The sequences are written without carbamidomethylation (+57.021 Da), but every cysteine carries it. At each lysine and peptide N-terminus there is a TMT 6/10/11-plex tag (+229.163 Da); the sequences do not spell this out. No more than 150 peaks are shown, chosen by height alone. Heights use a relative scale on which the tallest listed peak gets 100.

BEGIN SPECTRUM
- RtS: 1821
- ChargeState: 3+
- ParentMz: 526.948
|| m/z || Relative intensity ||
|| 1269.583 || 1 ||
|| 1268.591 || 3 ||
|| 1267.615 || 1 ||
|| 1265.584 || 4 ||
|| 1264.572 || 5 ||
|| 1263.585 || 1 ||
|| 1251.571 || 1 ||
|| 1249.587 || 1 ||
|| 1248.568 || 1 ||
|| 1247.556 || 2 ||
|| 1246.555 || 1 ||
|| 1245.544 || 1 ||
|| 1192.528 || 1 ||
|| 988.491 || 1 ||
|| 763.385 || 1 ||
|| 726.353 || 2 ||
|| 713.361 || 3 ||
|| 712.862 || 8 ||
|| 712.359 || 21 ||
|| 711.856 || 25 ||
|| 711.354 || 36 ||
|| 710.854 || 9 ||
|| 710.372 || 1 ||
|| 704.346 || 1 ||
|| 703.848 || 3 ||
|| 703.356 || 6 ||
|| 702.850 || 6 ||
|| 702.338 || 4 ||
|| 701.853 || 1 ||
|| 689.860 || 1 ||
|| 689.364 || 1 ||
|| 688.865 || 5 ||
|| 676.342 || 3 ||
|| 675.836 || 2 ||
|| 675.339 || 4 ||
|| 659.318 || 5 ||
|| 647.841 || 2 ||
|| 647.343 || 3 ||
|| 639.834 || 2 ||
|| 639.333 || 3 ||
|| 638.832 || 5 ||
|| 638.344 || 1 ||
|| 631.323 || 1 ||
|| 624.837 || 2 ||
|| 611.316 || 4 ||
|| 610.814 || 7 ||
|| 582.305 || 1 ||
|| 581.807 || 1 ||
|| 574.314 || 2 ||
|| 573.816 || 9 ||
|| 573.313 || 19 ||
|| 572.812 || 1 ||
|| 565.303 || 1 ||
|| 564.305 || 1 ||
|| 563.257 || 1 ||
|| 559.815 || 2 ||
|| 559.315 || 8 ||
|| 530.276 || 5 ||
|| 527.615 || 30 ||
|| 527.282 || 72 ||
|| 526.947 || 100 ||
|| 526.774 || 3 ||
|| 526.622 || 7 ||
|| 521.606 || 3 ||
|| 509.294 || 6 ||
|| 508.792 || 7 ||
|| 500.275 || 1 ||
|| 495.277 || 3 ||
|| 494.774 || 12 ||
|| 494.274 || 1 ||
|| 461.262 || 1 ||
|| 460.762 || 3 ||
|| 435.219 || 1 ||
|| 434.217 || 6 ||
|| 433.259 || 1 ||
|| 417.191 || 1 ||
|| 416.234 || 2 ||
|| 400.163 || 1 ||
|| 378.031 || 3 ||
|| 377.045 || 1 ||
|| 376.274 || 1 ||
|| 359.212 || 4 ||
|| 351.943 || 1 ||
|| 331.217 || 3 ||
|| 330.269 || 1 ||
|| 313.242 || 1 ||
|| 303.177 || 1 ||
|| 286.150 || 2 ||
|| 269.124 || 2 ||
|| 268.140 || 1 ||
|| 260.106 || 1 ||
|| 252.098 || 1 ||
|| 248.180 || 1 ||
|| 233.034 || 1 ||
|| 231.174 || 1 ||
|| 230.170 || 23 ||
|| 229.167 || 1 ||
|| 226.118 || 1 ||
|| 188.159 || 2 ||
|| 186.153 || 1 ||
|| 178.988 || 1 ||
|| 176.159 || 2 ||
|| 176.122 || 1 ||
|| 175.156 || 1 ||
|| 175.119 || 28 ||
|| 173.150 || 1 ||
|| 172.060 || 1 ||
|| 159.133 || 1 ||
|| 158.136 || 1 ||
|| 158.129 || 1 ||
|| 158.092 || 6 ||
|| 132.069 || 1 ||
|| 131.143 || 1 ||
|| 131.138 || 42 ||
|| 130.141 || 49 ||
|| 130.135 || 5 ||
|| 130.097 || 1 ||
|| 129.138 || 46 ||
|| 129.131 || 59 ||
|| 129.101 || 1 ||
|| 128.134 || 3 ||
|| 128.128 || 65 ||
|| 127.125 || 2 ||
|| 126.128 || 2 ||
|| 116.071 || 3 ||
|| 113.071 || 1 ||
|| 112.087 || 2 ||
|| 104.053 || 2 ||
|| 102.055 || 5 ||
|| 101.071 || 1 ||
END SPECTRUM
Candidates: {"EGNEKEMQR": 0.99}
Modifications: only the fixed ones; Molecular formula: C59[13C]8H113N17[15N]2O22S; Monoisotopic mass: 1577.8237 Da; Matched intensity: 72%; Bonds covered: 8 of 8; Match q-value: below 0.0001; Precursor neutral mass: 1577.822 Da
Peak annotations: imm Q 101.071, imm E 102.055, imm M 104.053, imm R-NH3 112.087, reporter ion 126.128, reporter ion 127.125, reporter ion 128.128, reporter ion 128.134, reporter ion 129.131, reporter ion 129.138, reporter ion 130.135, reporter ion 130.141, reporter ion 131.138, reporter ion 131.143, y1-NH3+ 158.092, y1+ 175.119, y1+ isotope 176.122, cleaved tag 230.170, cleaved tag isotope 231.174, MQ internal 260.106, y2-NH3+ 286.150, y2+ 303.177, a1+ 331.217, b1+ 359.212, b2+ 416.234, y3-NH3+ 417.191, y3+ 434.217, y3+ isotope 435.219, y5++ 460.762, y5++ isotope 461.262, b5-NH3++ 500.275, b5++ 508.792, b5++ isotope 509.294, prec+++ 526.947, prec+++ isotope 527.282, prec+++ 2nd isotope 527.615, b3+ 530.276, y4+ 563.257, b6-H2O++ 564.305, b6++ 573.313, b6++ isotope 573.816, b6++ 2nd isotope 574.314, y8++ 610.814, y8++ isotope 611.316, a4+ 631.323, b7++ 638.832, b7++ isotope 639.333, b7++ 2nd isotope 639.834, b4+ 659.318

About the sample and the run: The biological material was derived from Mus musculus. Experimental condition: material: CD4+ T cell blasts; extract: streptavidin affinity purification; mixed: p110δ-AviTag vs control pull-down, unstimulated vs TCR-stimulated. Proteins were cut into peptides with trypsin. Fragment spectra were generated by HCD and measured on Q Exactive Plus.